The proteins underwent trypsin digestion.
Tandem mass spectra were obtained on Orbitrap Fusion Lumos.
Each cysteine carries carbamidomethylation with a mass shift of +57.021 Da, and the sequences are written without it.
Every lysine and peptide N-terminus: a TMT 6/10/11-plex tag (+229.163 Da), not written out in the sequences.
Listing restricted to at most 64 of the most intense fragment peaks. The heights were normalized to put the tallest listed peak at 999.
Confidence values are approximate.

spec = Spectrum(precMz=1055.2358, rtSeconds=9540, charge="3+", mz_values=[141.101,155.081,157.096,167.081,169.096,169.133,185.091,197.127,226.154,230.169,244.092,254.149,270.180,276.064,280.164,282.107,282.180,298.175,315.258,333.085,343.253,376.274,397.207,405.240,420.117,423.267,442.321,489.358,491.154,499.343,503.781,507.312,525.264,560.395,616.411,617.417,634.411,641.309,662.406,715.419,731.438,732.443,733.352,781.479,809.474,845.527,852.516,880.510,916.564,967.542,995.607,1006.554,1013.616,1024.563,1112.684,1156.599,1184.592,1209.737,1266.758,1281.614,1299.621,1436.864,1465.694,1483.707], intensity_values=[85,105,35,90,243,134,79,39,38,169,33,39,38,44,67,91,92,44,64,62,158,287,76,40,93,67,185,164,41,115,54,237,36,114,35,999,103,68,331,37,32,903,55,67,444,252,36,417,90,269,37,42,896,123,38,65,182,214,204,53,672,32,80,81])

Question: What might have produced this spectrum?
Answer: IVGYFASGCDPSIMGIGPVPAIN(deam)GALK [firm, 99%]

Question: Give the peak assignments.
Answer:
| m/z | ion |
|---|---|
| 141.10 | PA-CO internal |
| 155.08 | GP internal |
| 157.10 | VG internal |
| 167.08 | PS-H2O internal |
| 169.10 | PA internal |
| 169.13 | PV-CO internal |
| 185.09 | PS internal |
| 197.13 | PV internal |
| 230.17 | intact tag |
| 244.09 | N(deam)GA internal |
| 254.15 | GPV internal |
| 276.06 | CD internal |
| 280.16 | PSI-H2O internal |
| 282.18 | PAI internal |
| 298.18 | PSI internal |
| 315.26 | a1 |
| 333.09 | GCD internal |
| 343.25 | b1 |
| 376.27 | y1 |
| 397.21 | PAIN(deam) internal |
| 420.12 | SGCD internal |
| 423.27 | y6^2+ |
| 442.32 | b2 |
| 489.36 | y2 |
| 499.34 | b3 |
| 507.31 | y8^2+ |
| 525.26 | PAIN(deam)GA internal |
| 560.40 | y3 |
| 617.42 | y4 |
| 634.41 | a4 |
| 662.41 | b4 |
| 715.42 | y5-NH3 |
| 732.44 | y5 |
| 781.48 | a5 |
| 809.47 | b5 |
| 845.53 | y6 |
| 852.52 | a6 |
| 880.51 | b6 |
| 916.56 | y7 |
| 967.54 | b7 |
| 1006.55 | b8-H2O |
| 1013.62 | y8 |
| 1024.56 | b8 |
| 1112.68 | y9 |
| 1156.60 | a9 |
| 1184.59 | b9 |
| 1209.74 | y10 |
| 1266.76 | y11 |
| 1281.61 | b10-H2O |
| 1299.62 | b10 |
| 1436.86 | y13 |
| 1465.69 | b12-H2O |
| 1483.71 | b12 |

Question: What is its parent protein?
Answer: Acetyl-CoA acyltransferase 2 (ACAA2, A0ABI7Y556), residues 279 to 305.

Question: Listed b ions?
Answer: b1, b2, b3, b4, b5, b6, b7, b8, b9, b10 and b12.

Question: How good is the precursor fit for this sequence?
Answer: By calculation the m/z is 1055.2360, which means an error of -0.2 ppm.